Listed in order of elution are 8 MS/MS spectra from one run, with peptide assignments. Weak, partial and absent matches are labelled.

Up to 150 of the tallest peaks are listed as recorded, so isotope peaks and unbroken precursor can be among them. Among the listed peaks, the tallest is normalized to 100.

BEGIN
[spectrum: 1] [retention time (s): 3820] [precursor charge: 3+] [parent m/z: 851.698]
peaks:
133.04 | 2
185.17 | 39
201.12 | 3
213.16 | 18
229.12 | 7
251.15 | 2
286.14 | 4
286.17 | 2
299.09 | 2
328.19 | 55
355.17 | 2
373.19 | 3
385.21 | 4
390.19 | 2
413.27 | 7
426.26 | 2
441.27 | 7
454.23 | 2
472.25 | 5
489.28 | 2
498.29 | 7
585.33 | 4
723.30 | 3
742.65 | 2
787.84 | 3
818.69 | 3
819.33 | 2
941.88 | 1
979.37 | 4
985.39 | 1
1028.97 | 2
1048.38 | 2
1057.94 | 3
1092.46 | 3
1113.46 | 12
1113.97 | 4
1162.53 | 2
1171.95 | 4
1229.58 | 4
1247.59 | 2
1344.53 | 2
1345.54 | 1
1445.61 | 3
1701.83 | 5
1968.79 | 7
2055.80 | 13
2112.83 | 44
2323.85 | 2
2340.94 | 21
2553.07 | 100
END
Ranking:
  VIDLGSSC[+57.0215]FETDHLC[+57.0215]SY[+79.9663]VQSR (confidence 99%)
Fragment ions:
- 489.28: y4
- 819.33: y6
- 979.37: y7
- 1092.46: y8
- 1344.53: y10
- 1445.61: y11
- 723.30: y11^2
- 787.84: y12^2
- 1968.79: y15
- 2055.80: y16
- 2112.83: y17
- 1113.46: y18^2
- 2340.94: y19
- 213.16: b2
- 328.19: b3
- 441.27: b4
- 498.29: b5
- 585.33: b6
- 373.19: y3-NH3
- 472.25: y4-NH3
- 1048.38: y17-NH3^2
- 185.17: a2
- 201.12: int(ID-CO)
- 229.12: int(ID)
- 251.15: int(HL)
- 286.14: int(DLG)
- 133.04: imm C(cam)
- 1113.97: y18^2 isotope
- 1345.54: y10 isotope

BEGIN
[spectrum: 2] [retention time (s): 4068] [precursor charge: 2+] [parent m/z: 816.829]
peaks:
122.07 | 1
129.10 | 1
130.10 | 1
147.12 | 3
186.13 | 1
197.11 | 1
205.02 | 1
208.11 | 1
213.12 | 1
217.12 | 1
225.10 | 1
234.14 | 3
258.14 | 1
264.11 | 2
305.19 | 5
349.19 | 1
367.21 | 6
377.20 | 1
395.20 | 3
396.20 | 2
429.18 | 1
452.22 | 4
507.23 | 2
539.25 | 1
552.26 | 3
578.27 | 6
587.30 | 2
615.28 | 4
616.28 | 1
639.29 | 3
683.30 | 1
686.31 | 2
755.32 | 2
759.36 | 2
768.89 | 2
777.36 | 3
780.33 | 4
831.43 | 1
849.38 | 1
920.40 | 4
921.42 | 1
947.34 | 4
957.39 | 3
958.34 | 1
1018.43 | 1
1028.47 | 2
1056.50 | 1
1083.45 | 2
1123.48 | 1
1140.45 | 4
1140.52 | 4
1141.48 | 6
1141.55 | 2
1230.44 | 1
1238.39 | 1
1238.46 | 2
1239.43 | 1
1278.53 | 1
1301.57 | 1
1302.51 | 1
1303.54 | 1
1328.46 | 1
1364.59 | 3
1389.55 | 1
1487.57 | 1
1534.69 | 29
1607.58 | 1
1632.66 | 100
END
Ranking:
  GLSHGYAS[+79.9663]SDASDASK (confidence 95%)
Fragment ions:
- 234.14: y2
- 305.19: y3
- 507.23: y5
- 578.27: y6
- 780.33: y8
- 947.34: y9
- 1238.46: y12
- 258.14: b3
- 395.20: b4
- 452.22: b5
- 615.28: b6
- 1328.46: b13
- 920.40: y10-H3PO4
- 1083.45: y11-H3PO4
- 1364.59: y14-H3PO4
- 377.20: b4-H2O
- 957.39: b10-H3PO4
- 367.21: a4
- 1632.66: prec
- 396.20: b4 isotope
- 616.28: b6 isotope

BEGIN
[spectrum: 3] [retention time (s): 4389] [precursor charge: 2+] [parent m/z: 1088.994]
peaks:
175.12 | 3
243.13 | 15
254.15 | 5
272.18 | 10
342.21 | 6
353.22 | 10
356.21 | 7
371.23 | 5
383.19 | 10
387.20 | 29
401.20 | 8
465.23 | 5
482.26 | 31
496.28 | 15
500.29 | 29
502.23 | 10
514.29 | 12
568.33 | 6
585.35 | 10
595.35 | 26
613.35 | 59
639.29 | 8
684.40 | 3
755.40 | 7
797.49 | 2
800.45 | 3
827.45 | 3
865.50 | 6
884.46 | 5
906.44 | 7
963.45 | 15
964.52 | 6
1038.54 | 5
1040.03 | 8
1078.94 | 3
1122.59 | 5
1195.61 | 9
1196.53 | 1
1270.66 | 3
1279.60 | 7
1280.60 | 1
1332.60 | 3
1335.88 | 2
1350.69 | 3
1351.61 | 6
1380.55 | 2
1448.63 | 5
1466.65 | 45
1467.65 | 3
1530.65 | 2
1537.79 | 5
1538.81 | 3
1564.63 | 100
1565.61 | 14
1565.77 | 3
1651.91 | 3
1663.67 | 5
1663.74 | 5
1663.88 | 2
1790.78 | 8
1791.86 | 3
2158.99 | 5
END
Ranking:
  LELSAVPSSYYS[+79.9663]GQLDPDR (confidence 85%)
  LELSAVPSS[+79.9663]YYSGQLDPDR (confidence 10%)
The peaks do not settle the modification site.
Fragment ions under the best match:
- 175.12: y1
- 387.20: y3
- 502.23: y4
- 1380.55: y11
- 1564.63: y13
- 1663.67: y14
- 243.13: b2
- 356.21: b3
- 514.29: b5
- 613.35: b6
- 884.46: b9
- 1790.78: b16
- 1466.65: y13-H3PO4
- 496.28: b5-H2O
- 595.35: b6-H2O
- 1279.60: b12-H3PO4
- 371.23: int(LSAV)
- 401.20: int(ELSA)
- 1280.60: b12-H3PO4 isotope
- 1467.65: y13-H3PO4 isotope

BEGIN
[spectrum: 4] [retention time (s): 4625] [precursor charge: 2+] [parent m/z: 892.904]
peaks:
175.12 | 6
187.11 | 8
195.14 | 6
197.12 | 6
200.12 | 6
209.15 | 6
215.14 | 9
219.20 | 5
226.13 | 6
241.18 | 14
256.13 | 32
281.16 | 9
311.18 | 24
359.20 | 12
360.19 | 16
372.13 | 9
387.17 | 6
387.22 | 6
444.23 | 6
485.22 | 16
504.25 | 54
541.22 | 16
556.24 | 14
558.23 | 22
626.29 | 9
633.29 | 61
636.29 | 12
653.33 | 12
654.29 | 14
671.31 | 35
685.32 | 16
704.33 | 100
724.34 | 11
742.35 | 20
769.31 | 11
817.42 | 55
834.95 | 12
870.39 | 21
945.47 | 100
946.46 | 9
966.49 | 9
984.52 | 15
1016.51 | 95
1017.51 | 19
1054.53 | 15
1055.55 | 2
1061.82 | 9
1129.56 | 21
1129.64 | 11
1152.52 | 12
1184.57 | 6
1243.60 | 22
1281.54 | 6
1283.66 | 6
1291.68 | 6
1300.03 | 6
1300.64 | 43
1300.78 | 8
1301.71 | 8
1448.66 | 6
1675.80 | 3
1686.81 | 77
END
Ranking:
  SVS[+79.9663]MGNLAQLAEGSGGAR (confidence 60%)
  S[+79.9663]VSMGNLAQLAEGSGGAR (confidence 35%)
The peaks do not settle the modification site.
Fragment ions under the best match:
- 175.12: y1
- 504.25: y6
- 633.29: y7
- 704.33: y8
- 817.42: y9
- 945.47: y10
- 1016.51: y11
- 1300.64: y14
- 187.11: b2
- 1152.52: b11
- 1281.54: b12
- 1283.66: y14-NH3
- 256.13: b3-H3PO4
- 387.17: b4-H3PO4
- 558.23: b6-H3PO4
- 671.31: b7-H3PO4
- 742.35: b8-H3PO4
- 1054.53: b11-H3PO4
- 1017.51: y11 isotope

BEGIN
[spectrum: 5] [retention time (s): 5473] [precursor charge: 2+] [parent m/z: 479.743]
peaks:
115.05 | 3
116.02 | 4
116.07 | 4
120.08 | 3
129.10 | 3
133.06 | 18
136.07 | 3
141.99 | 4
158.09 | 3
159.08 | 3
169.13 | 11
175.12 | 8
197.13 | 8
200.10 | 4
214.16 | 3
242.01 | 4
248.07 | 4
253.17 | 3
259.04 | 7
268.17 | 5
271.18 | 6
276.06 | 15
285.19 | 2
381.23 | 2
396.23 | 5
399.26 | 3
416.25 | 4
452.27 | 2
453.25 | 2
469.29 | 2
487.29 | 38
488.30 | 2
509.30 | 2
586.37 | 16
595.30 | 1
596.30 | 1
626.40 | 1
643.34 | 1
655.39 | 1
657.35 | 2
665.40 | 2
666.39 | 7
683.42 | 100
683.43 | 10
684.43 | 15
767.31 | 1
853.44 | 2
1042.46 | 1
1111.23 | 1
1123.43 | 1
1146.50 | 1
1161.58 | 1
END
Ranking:
  DC[+57.0215]PVAQLR (confidence 99%)
Fragment ions:
- 175.12: y1
- 416.25: y3
- 487.29: y4
- 586.37: y5
- 683.42: y6
- 276.06: b2
- 158.09: y1-NH3
- 271.18: y2-NH3
- 666.39: y6-NH3
- 248.07: a2
- 169.13: int(PV-CO)
- 197.13: int(PV)
- 200.10: int(AQ)
- 509.30: int(PVAQL)
- 488.30: y4 isotope
- 684.43: y6 isotope

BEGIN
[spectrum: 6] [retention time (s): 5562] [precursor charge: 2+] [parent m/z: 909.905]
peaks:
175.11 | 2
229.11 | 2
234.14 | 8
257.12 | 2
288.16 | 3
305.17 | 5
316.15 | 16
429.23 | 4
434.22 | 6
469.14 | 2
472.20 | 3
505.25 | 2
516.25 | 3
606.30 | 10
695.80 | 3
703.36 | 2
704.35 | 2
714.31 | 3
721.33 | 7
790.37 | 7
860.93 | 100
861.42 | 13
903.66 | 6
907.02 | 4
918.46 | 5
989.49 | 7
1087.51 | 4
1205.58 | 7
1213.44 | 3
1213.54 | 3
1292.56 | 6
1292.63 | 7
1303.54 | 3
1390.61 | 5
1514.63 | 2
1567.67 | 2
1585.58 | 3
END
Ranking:
  SDLISSEAKS[+79.9663]DTAEASK (confidence 95%)
Fragment ions:
- 234.14: y2
- 434.22: y4
- 606.30: y6
- 721.33: y7
- 1303.54: y12
- 695.80: y13^2
- 316.15: b3
- 429.23: b4
- 1514.63: b14
- 790.37: y8-H3PO4
- 918.46: y9-H3PO4
- 989.49: y10-H3PO4
- 1205.58: y12-H3PO4
- 703.36: y14-H3PO4^2
- 1567.67: b15-H2O
- 288.16: a3
- 860.93: prec-H3PO4^2

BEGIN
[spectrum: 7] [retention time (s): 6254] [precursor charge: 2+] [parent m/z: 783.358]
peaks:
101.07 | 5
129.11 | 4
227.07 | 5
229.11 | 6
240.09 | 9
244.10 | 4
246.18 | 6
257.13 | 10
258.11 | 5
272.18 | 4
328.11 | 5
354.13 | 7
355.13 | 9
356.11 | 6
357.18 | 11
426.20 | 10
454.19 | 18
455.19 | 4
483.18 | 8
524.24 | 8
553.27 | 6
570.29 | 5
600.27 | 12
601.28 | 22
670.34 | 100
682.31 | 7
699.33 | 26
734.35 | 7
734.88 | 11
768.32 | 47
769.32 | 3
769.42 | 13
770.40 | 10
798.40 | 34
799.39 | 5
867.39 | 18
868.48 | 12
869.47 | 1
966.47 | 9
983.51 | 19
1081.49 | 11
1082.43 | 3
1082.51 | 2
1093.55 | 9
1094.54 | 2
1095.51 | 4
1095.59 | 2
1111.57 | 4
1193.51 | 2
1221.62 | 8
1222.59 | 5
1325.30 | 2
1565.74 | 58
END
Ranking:
  VEQQDVVPS[+79.9663]EEVK (confidence 99%)
Fragment ions:
- 246.18: y2
- 768.32: y6
- 867.39: y7
- 966.47: y8
- 1081.49: y9
- 357.18: b3
- 600.27: b5
- 699.33: b6
- 798.40: b7
- 670.34: y6-H3PO4
- 769.42: y7-H3PO4
- 868.48: y8-H3PO4
- 983.51: y9-H3PO4
- 1111.57: y10-H3PO4
- 682.31: b6-NH3
- 1222.59: b11-H3PO4
- 244.10: int(QD)
- 257.13: int(QQ)
- 258.11: int(EQ)
- 101.07: imm Q
- 769.32: y6 isotope

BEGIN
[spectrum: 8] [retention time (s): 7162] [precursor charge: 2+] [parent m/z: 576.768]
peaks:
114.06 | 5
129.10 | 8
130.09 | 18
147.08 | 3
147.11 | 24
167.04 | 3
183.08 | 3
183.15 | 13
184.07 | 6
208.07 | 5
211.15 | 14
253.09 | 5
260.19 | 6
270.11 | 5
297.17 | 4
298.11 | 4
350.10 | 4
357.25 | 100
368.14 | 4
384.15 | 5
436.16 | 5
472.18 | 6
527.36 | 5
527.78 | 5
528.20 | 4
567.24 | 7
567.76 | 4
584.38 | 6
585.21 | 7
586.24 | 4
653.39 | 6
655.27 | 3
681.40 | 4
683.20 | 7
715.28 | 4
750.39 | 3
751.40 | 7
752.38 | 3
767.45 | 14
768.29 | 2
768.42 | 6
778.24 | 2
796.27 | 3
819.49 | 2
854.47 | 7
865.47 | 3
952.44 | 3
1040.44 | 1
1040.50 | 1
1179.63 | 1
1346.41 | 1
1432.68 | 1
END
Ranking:
  [+42.0106]-ASSNS[+79.9663]GGIPIK (confidence 65%)
  [+42.0106]-ASS[+79.9663]NSGGIPIK (confidence 30%)
The peaks do not settle the modification site.
Fragment ions under the best match:
- 147.11: y1
- 260.19: y2
- 357.25: y3
- 527.36: y5
- 584.38: y6
- 952.44: y9
- 114.06: b1
- 683.20: b7
- 130.09: y1-NH3
- 653.39: y7-H3PO4
- 767.45: y8-H3PO4
- 854.47: y9-H3PO4
- 270.11: b3-H2O
- 384.15: b4-H2O
- 528.20: b6-H3PO4
- 527.78: prec-H3PO4^2
- 567.76: prec-H2O^2
- 183.15: int(IP-CO)
- 211.15: int(IP)

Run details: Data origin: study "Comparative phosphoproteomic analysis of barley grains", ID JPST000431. The enzyme used for digestion was trypsin. The measurements were made on TripleTOF 5600.